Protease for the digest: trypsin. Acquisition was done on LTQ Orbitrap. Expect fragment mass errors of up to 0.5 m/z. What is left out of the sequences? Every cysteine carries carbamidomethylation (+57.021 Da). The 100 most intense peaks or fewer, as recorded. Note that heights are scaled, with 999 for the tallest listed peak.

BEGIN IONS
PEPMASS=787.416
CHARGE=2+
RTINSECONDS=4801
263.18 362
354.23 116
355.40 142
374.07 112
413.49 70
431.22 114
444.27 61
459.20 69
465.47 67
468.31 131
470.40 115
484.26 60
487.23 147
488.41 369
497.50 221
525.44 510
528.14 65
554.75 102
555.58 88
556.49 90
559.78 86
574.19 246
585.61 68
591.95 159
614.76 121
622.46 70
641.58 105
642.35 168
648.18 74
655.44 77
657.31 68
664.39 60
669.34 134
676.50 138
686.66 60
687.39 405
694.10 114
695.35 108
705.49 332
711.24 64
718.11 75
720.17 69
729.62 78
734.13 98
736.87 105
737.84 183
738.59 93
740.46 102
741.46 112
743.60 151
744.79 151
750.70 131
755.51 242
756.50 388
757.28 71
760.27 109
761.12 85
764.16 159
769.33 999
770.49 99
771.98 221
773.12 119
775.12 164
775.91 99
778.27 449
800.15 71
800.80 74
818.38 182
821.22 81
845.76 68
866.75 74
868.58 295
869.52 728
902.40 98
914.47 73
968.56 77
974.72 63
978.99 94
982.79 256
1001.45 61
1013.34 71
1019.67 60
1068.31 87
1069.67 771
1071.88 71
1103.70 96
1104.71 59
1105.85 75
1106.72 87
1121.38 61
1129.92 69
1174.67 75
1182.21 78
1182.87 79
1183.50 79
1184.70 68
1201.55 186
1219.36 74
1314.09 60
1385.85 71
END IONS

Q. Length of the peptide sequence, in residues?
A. The peptide is 14 residues long.

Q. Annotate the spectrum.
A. 355.40: y3 +TTK(+6.02), 468.31: y4 +I, 642.35: y6 +SS, 756.50: y7 +N, 869.52: y8 +I, 982.79: y9 +I, 1069.67: y10 +S, 1182.87: y11 +L, 705.49: b6, 818.38: b7 +I, 1019.67: b9 +NS, 1106.72: b10 +S, 374.07: b3-H2O, 487.23: b4-H2O, 574.19: b5-H2O, 687.39: b6-H2O, 914.47: b8-H2O, 1001.45: b9-H2O, 1201.55: b11-H2O, 778.27: prec-H2O^2+

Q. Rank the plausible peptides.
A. EMMLSIINSSITTK(+6.02) - near certain

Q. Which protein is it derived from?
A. T-complex protein 1 subunit gamma (Cct3, P80318), residues 150 to 163.

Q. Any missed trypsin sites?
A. No site was missed.